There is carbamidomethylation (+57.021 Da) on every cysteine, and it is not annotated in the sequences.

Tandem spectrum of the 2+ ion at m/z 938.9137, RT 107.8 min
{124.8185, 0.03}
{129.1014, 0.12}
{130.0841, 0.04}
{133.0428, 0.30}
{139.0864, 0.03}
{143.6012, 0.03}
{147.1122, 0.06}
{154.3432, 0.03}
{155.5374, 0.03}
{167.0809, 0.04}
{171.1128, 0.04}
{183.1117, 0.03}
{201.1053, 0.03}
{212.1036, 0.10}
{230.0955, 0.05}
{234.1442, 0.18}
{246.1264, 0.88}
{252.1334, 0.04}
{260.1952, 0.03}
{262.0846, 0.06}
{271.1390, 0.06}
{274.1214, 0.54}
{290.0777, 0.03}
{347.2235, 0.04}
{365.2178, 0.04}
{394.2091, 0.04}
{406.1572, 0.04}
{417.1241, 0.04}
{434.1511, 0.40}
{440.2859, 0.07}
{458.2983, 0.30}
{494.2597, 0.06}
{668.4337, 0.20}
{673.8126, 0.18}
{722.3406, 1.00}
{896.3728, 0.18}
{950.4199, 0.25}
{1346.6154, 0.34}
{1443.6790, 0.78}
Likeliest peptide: CICPPGLEGEQCEISK
Confidence: fairly high, 90%
Formula: C76H125N21O28S3
Mass error: -1.9 ppm
Intensity explained: 81%
Cleavages seen: 7 of 15
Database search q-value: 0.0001
From protein: Wnt inhibitory factor 1 (WIF1, Q9Y5W5)
Residues: 262-277
Organism: Homo sapiens
Observed mass: 1875.813 Da
What each peak is:
{124.8185, 0.03} ?
{129.1014, 0.12} y1-H2O
{130.0841, 0.04} y1-NH3
{133.0428, 0.30} a1
{139.0864, 0.03} ?
{143.6012, 0.03} ?
{147.1122, 0.06} y1
{154.3432, 0.03} ?
{155.5374, 0.03} ?
{167.0809, 0.04} ?
{171.1128, 0.04} internal-GL
{183.1117, 0.03} ?
{201.1053, 0.03} ?
{212.1036, 0.10} ?
{230.0955, 0.05} ?
{234.1442, 0.18} y2
{246.1264, 0.88} a2
{252.1334, 0.04} internal-PPG
{260.1952, 0.03} ?
{262.0846, 0.06} internal-CE-CO
{271.1390, 0.06} ?
{274.1214, 0.54} b2
{290.0777, 0.03} internal-CE
{347.2235, 0.04} y3
{365.2178, 0.04} internal-PPGL
{394.2091, 0.04} ?
{406.1572, 0.04} a3
{417.1241, 0.04} ?
{434.1511, 0.40} b3
{440.2859, 0.07} ?
{458.2983, 0.30} ?
{494.2597, 0.06} internal-PPGLE
{668.4337, 0.20} ?
{673.8126, 0.18} y12²⁺
{722.3406, 1.00} y13²⁺
{896.3728, 0.18} ?
{950.4199, 0.25} y8
{1346.6154, 0.34} y12
{1443.6790, 0.78} y13

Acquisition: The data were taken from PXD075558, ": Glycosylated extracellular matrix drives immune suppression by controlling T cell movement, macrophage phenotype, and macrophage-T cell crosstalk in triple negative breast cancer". The sample originates from Homo sapiens. Peptides were produced with trypsin as the protease. Which instrument? Q Exactive.